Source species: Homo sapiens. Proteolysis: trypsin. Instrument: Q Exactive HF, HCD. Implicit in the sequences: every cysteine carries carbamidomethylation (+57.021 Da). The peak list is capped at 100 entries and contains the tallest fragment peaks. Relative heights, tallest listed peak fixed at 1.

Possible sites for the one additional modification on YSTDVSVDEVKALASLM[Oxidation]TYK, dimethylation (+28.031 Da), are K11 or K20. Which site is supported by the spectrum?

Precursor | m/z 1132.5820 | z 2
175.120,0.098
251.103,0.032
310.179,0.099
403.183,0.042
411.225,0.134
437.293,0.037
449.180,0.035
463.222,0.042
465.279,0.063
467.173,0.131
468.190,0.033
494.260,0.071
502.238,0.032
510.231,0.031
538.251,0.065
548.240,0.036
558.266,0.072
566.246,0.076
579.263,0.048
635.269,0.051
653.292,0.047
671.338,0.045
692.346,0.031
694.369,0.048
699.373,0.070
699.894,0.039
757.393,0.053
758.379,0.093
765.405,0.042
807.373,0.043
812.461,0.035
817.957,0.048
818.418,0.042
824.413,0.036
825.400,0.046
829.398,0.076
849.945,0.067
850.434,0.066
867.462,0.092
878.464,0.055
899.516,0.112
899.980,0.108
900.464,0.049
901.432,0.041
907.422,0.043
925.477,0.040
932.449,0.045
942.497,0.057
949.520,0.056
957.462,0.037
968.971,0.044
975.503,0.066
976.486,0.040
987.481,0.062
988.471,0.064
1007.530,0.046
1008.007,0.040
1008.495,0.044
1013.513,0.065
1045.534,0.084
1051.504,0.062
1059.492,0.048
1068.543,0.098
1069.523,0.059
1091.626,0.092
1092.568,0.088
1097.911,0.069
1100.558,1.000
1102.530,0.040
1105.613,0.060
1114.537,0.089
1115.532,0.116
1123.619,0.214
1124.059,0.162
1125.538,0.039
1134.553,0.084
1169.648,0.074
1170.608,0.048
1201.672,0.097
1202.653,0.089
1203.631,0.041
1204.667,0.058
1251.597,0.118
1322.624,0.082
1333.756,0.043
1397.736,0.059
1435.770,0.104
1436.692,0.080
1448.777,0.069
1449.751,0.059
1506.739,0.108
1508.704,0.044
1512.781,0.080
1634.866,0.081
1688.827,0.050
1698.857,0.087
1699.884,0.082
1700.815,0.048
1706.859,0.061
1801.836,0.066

With the modification at K11, the peptide reads YSTDVSVDEVK[Dimethyl]ALASLM[Oxidation]TYK. It is K11, and not K20, that fits y3 at 411.225, b11 at 1251.597 and b14 at 1506.739.

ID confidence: 90%
Interpreted peaks: 251.103 (b2); 310.179 (y2); 411.225 (y3); 467.173 (b4); 494.260 (y4-CH4SO); 548.240 (b5-H2O); 558.266 (y4); 566.246 (b5); 635.269 (b6-H2O); 671.338 (y5); 694.369 (y6-CH4SO); 699.373 (y12^2+); 758.379 (y6); 765.405 (y7-CH4SO); 829.398 (y7); 849.945 (y15^2+); 925.477 (y8-NH3); 942.497 (y8); 968.971 (b18-H2O^2+); 1007.530 (y18^2+); 1013.513 (y9); 1059.492 (b19^2+); 1100.558 (prec-CH4SO^2+); 1124.059 (prec-NH3^2+); 1169.648 (y10); 1251.597 (b11); 1322.624 (b12); 1333.756 (y12-CH4SO); 1397.736 (y12); 1448.777 (y13-CH4SO); 1506.739 (b14); 1512.781 (y13); 1688.827 (b16-H2O); 1698.857 (y15); 1706.859 (b16)